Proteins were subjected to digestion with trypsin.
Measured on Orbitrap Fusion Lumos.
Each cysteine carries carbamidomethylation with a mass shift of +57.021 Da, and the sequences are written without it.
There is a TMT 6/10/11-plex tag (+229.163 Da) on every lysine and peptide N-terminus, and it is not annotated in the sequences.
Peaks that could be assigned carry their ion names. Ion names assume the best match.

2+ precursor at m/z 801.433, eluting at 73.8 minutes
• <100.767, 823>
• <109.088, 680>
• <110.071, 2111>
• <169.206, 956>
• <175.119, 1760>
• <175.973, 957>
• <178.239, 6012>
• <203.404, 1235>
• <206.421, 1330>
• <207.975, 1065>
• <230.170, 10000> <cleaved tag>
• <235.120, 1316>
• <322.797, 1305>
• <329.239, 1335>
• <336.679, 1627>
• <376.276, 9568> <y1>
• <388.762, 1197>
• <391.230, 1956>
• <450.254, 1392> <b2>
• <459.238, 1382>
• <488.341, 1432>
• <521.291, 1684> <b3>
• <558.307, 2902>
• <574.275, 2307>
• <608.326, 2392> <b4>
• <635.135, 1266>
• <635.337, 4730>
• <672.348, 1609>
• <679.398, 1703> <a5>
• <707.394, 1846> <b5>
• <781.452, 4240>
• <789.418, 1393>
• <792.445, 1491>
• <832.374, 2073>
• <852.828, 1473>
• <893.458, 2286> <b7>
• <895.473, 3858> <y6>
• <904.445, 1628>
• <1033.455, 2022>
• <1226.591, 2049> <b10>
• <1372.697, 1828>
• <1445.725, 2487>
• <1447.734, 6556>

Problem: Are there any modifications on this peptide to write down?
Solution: No, nothing to report.

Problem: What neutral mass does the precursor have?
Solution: From (m/z − 1.00728) × 2 we get 1600.851 Da.

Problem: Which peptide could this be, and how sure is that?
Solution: YGASVGEFADK
Chance of being right: 99%